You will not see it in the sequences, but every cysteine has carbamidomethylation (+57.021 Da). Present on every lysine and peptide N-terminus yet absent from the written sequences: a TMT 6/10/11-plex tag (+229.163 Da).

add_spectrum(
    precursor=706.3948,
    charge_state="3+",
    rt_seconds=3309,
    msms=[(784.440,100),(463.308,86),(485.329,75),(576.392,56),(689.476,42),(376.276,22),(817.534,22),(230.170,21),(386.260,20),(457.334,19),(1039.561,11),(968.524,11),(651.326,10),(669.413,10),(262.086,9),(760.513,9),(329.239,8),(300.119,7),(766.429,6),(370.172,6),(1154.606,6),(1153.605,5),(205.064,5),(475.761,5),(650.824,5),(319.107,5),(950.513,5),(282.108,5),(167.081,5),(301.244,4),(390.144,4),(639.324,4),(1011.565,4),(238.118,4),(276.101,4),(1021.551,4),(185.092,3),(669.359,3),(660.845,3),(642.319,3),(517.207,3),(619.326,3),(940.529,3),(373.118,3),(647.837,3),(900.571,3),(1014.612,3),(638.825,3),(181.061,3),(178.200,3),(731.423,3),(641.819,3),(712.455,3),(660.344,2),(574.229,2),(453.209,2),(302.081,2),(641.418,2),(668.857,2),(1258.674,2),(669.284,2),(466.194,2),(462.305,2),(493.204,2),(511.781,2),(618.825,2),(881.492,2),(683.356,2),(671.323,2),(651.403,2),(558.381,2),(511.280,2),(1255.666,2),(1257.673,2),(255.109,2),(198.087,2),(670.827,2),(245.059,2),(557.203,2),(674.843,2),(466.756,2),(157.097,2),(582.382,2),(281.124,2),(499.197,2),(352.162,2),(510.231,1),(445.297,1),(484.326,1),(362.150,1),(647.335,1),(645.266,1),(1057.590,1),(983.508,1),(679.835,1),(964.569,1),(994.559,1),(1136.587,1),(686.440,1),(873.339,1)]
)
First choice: VGVPSDPSANM(ox)GALISK 0.99
Formula: C86[13C]8H159N21[15N]2O29S
Share of listed intensity explained: 83%
Protein: 2-aminomuconic semialdehyde dehydrogenase (Aldh8a1, Q8BH00)
Protein positions: 316-332
Taxon: Mus musculus
Precursor neutral mass: 2116.163 Da
Residues whose order the peaks leave open: none
Annotated peaks:
internal-GV	157.097
internal-PS-18	167.081
internal-PS	185.092
internal-M(ox)G	205.064
tag ion	230.170
internal-NM(ox)	262.086
internal-M(ox)GA	276.101
internal-PSD-18	282.108
internal-PSD	300.119
a(1)	301.244
internal-NM(ox)G	319.107
b(1)	329.239
internal-PSAN	370.172
y(1)	376.276
b(2)	386.260
internal-ANM(ox)G	390.144
y(2)-18	445.297
a(3)	457.334
y(2)	463.308
b(3)	485.329
internal-PSANM(ox)	517.207
y(3)-18	558.381
internal-PSANM(ox)G	574.229
y(3)	576.392
b(4)	582.382
a(5)	641.418
b(5)-18	651.403
b(5)	669.413
y(4)	689.476
y(5)	760.513
b(6)-18	766.429
b(6)	784.440
y(6)	817.534
b(7)	881.492
y(7)-64	900.571
a(8)	940.529
b(8)-18	950.513
y(7)	964.569
b(8)	968.524
a(9)	1011.565
y(8)-64	1014.612
b(9)-18	1021.551
b(9)	1039.561
b(10)-17	1136.587
b(10)	1153.605
b(10) 13C	1154.606

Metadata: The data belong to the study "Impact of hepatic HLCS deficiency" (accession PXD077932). Derived from Mus musculus. Sample conditions: run type: fraction series; material: liver; genotype: Hlcs floxed; time: 24 h fasted; tmt mix: eGFP-injected control and iCre-injected Hlcs liver knockout; fraction: 7. Protein cleavage by trypsin. Setup: Orbitrap Fusion Lumos, HCD.